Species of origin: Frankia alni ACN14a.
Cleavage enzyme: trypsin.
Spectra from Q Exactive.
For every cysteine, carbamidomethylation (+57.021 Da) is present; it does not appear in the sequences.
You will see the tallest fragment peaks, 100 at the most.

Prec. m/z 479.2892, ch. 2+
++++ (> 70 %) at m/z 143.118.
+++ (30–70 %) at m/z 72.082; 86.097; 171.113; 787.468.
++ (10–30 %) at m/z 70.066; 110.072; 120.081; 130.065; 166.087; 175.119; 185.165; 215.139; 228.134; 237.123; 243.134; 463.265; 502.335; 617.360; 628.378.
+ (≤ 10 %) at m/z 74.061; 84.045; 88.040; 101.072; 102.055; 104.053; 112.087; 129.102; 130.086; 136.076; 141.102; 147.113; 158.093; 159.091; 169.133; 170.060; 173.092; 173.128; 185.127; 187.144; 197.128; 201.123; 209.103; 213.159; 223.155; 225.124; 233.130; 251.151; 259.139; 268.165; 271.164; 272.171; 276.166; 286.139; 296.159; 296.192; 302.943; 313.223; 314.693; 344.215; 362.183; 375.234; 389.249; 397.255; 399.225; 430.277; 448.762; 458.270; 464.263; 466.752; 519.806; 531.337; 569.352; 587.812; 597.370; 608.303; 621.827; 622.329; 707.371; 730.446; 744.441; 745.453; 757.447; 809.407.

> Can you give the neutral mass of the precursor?
The m/z less the proton mass (1.00728), all multiplied by 2, is 956.564 Da.

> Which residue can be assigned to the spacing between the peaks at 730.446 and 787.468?
Delta = 57.022; match: glycine (G) (residue mass 57.021).

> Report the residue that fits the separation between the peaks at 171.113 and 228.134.
The gap comes to 57.021. The residue that fits is glycine (G), residue mass 57.021.

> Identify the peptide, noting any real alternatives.
AVGIDLLTR (confidence 0.99)

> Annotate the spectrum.
175.119 → y1
276.166 → y2
389.249 → y3
502.335 → y4
617.360 → y5
730.446 → y6
787.468 → y7
171.113 → b2
228.134 → b3
158.093 → y1-NH3
259.139 → y2-NH3
143.118 → a2
187.144 → int. LT-CO
197.128 → int. LT-H2O
215.139 → int. LT
286.139 → int. GID
399.225 → int. GIDL
72.082 → immonium V
74.061 → immonium T
86.097 → immonium L/I
88.040 → immonium D
112.087 → immonium R-NH3

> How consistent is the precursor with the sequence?
The calculated m/z equals 479.2900; accordingly, the error equals -1.7 ppm.